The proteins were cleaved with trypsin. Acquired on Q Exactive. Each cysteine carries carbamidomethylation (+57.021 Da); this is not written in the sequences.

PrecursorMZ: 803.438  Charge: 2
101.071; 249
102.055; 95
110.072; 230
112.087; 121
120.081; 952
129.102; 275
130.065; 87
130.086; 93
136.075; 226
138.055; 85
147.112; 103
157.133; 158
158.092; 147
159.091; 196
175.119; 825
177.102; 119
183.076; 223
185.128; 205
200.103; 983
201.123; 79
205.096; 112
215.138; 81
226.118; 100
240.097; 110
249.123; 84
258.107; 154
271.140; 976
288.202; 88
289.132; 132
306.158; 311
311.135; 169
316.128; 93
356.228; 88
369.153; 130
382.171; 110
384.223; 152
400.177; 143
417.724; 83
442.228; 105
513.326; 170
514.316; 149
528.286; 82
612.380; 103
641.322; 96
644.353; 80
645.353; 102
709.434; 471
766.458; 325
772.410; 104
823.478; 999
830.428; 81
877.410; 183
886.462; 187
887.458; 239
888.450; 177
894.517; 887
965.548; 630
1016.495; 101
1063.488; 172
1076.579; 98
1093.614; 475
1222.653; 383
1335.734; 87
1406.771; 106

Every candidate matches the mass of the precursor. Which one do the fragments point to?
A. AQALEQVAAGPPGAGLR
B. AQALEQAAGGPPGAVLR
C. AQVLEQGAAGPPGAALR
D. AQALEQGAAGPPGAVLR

Candidate B: AQALEQAAGGPPGAVLR.

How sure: 99%
What each peak is: y9 823.478, b2 200.103, b3 271.140, y10 894.517, y1 175.119, y11 965.548, y12 1093.614, y7 709.434, y13 1222.653, y8 766.458, immonium Q 101.071, b2-NH3 183.076, internal AL 185.128, internal AL-CO 157.133, internal EQ 258.107, b4 384.223, y1-NH3 158.092, immonium R-NH3 112.087, internal EQ-H2O 240.097, y15 1406.771, internal QALE 442.228, y6 612.380, internal PGA 226.118, y12-NH3 1076.579, b6 641.322, immonium E 102.055, y2 288.202, a4 356.228, y14 1335.734